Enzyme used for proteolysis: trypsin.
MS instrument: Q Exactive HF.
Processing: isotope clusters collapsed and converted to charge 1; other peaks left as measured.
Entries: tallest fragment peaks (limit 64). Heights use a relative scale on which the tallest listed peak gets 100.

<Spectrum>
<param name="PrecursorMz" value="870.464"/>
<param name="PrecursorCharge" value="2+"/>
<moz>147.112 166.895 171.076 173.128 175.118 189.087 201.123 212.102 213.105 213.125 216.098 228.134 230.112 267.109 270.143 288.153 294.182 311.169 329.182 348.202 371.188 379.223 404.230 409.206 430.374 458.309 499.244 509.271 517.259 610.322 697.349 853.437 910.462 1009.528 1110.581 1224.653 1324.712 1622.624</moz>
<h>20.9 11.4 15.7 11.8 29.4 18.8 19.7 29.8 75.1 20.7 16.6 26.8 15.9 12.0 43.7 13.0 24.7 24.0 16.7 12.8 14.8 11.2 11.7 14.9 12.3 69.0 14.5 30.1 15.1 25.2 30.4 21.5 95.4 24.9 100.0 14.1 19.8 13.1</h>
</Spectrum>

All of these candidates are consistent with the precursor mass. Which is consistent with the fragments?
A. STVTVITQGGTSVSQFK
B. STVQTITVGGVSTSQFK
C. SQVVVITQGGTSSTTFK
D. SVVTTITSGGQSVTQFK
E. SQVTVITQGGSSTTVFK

B, i.e. STVQTITVGGVSTSQFK. The b and y ions that match come to 7 for A, 13 for B, 3 for C, 2 for D and 4 for E.

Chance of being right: 99%
Peaks accounted for:
147.112	y1
171.076	b2-H2O
173.128	TV-CO internal
189.087	b2
201.123	TV internal
212.102	QT-H2O internal
216.098	SQ internal
228.134	VQ internal
230.112	QT internal
270.143	b3-H2O
288.153	b3
294.182	y2
311.169	TVQ-H2O internal
329.182	TVQ internal
404.230	y3-H2O
499.244	b5-H2O
509.271	y4
517.259	b5
610.322	y5
697.349	y6
853.437	y8
910.462	y9
1009.528	y10
1110.581	y11
1324.712	y13